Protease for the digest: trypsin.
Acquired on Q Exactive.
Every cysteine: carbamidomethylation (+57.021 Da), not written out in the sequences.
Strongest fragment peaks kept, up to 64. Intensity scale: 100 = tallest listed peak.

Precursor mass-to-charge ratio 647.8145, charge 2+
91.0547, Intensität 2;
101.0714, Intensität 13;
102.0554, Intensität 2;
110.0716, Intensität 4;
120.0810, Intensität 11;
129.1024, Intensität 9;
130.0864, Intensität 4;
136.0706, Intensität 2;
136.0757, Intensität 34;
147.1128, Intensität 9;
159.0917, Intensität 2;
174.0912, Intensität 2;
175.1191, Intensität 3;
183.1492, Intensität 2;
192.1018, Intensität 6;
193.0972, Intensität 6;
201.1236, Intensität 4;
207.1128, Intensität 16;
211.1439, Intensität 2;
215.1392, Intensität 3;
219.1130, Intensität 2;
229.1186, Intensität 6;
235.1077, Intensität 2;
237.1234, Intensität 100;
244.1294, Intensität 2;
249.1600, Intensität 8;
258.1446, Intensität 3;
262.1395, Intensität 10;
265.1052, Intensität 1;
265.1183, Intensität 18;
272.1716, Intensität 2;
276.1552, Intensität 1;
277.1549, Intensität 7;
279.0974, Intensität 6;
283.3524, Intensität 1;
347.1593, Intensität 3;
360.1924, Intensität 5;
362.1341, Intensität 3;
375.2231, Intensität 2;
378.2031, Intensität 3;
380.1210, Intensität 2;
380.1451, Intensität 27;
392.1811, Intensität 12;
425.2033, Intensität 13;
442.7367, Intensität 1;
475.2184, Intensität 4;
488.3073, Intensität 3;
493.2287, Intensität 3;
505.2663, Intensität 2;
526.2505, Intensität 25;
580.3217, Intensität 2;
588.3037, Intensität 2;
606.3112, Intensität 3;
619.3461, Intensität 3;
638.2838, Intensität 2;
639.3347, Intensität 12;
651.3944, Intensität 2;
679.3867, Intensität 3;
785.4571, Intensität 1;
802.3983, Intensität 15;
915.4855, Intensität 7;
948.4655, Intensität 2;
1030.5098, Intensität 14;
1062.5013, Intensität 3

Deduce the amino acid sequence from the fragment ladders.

For the precursor at m/z 647.8145 in charge state 2+, the neutral mass is 1293.614 Da.

y series, read from the C-terminus, starting from water plus a proton (19.018):
y1 147.1128: +128.0950 = K
y2 262.1395: +115.0267 = D
y3 425.2033: +163.0638 = Y
y4 526.2505: +101.0472 = T
y5 639.3347: +113.0842 = L/I
y6 802.3983: +163.0636 = Y
y7 915.4855: +113.0872 = L/I
y8 1030.5098: +115.0243 = D
Final y -> MH+: 264.11 = a gap (could be T + Y, in either order)

Starting from a proton (1.007), the b series reads from the N-terminus:
b2 265.1183: +264.1110 = a gap (could be T + Y, in either order)
b3 380.1451: +115.0268 = D
b4 493.2287: +113.0836 = L/I

From these steps alone: [264.1110 Da]DLYLTYDK. Read L as L or I.

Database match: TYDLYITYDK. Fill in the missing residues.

- TY: calculated 264.111, observed 264.1110
Whole peptide: calculated 1293.613 Da, measured 1293.614.

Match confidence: confident
Ions assigned: [(129.1024, "y1-H2O"), (130.0864, "y1-NH3"), (136.0757, "imm Y"), (147.1128, "y1"), (201.1236, "internal DL-CO"), (215.1392, "internal IT"), (229.1186, "internal DL"), (237.1234, "a2"), (244.1294, "y2-H2O"), (249.1600, "internal LY-CO"), (262.1395, "y2"), (265.1183, "b2"), (277.1549, "internal LY"), (279.0974, "internal YD"), (360.1924, "internal YIT-H2O"), (362.1341, "b3-H2O"), (378.2031, "internal YIT"), (380.1451, "b3"), (392.1811, "internal YDL"), (425.2033, "y3"), (475.2184, "b4-H2O"), (493.2287, "b4"), (505.2663, "internal DLYI"), (526.2505, "y4"), (638.2838, "b5-H2O"), (639.3347, "y5"), (802.3983, "y6"), (915.4855, "y7"), (1030.5098, "y8")]